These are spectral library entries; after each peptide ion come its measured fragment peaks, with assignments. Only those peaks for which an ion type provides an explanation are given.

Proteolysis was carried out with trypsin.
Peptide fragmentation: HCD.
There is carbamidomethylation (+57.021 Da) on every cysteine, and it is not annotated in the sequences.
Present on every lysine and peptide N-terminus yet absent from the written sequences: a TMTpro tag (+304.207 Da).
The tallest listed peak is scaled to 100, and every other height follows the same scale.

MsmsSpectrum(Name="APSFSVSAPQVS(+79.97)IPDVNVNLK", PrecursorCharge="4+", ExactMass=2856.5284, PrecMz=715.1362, peaks={120.080: (23, "imm(F)"), 169.096: (7, "internal AP"), 186.122: (8, "internal VN-CO"), 213.085: (14, "internal PD"), 214.117: (10, "internal VN"), 226.117: (38, "internal PQ"), 256.127: (16, "internal SAP"), 305.212: (17, "whole tag"), 312.153: (10, "internal PDV"), 325.184: (21, "internal PQV"), 376.249: (41, "b1"), 426.196: (19, "internal PDVN"), 451.317: (100, "y1"), 525.263: (12, "internal PDVNV"), 542.323: (12, "b3-H2O"), 553.327: (6, "y7 2+"), 560.333: (25, "b3"), 564.401: (35, "y2"), 605.266: (5, "internal PQVS(+79.97)I"), 639.306: (4, "internal PDVNVN"), 661.417: (14, "y3-NH3"), 678.443: (68, "y3"), 707.400: (36, "b4"), 776.422: (34, "b5-H2O"), 777.510: (10, "y4"), 794.432: (31, "b5"), 854.995: (9, "y13-H3PO4 2+"), 855.494: (12, "y13-H3PO4 2+ iso1"), 891.554: (10, "y5"), 893.501: (13, "b6"), 962.522: (10, "b7-H2O"), 980.531: (18, "b7"), 1023.574: (5, "a8"), 1033.557: (21, "b8-H2O"), 1051.568: (38, "b8"), 1185.676: (6, "y8-NH3"), 1202.698: (32, "y8")})
Conf.: very high

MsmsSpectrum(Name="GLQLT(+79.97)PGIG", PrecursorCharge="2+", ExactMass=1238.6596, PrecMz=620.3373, peaks={155.081: (20, "internal PG"), 171.112: (3, "y2-H2O"), 189.122: (6, "y2"), 246.143: (3, "y3"), 268.164: (8, "internal PGI"), 279.073: (2, "internal T(+79.97)P"), 305.213: (7, "whole tag"), 343.195: (27, "y4"), 362.234: (5, "b1"), 426.232: (6, "y5-H3PO4"), 447.323: (3, "a2"), 475.317: (20, "b2"), 539.316: (3, "y6-H3PO4"), 571.346: (16, "precursor-H3PO4 2+"), 575.382: (3, "a3"), 603.375: (43, "b3"), 688.464: (3, "a4"), 716.458: (22, "b4"), 799.495: (100, "b5-H3PO4"), 953.568: (4, "b7-H3PO4"), 1051.543: (4, "b7")})
Conf.: very high